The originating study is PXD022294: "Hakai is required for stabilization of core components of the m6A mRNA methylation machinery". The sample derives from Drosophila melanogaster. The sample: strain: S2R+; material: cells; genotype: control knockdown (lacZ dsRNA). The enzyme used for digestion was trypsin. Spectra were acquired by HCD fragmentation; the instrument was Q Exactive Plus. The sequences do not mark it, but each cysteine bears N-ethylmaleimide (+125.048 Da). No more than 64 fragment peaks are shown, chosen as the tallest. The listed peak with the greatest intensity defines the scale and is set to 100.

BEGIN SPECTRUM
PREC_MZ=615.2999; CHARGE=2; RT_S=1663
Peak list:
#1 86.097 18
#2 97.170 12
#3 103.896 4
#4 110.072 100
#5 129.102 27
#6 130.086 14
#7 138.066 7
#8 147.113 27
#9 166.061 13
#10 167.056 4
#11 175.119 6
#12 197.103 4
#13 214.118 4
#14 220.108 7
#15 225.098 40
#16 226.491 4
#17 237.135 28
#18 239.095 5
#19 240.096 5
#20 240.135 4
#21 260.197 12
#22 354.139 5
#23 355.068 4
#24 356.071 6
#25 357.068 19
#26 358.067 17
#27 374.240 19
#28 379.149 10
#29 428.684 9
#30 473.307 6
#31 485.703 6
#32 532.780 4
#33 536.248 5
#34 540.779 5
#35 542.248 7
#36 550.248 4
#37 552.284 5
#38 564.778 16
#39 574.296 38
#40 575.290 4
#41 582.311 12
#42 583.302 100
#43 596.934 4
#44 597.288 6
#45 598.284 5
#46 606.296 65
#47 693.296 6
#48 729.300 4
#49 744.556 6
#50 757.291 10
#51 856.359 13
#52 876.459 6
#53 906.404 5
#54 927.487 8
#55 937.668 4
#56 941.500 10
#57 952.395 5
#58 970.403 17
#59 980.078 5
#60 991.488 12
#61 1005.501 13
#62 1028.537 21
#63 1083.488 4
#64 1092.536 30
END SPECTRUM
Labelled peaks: 86.097 is immonium L/I | 110.072 is immonium H | 129.102 is y1-H2O | 130.086 is y1-NH3 | 147.113 is y1 | 197.103 is a2 | 214.118 is internal-VN | 225.098 is b2 | 260.197 is y2 | 354.139 is b3 | 374.240 is y3 | 379.149 is b6++ | 428.684 is b7++ | 473.307 is y4 | 485.703 is b8++ | 542.248 is b9++ | 583.302 is precursor-CH4SO++ | 606.296 is precursor-H2O++ | 693.296 is b6-CH4SO | 729.300 is a6 | 757.291 is b6 | 856.359 is b7 | 876.459 is y7 | 906.404 is b8-CH4SO | 941.500 is y8-CH4SO | 952.395 is b8-H2O | 970.403 is b8 | 1005.501 is y8 | 1028.537 is y9-CH4SO | 1083.488 is b9 | 1092.536 is y9
What it could be:
* HSEM[Oxidation]QQVNLK [99%]
Modified residues: oxidation on M4; Chemical formula: C50H84N16O18S; Calculated monoisotopic mass: 1228.5870 Da; Explained intensity: 68%; From protein: Coatomer subunit beta' (beta'COP, O62621); Protein's organism: Drosophila melanogaster; Neutral mass: 1228.585 Da; Residues the ladder does not order: M4-Q6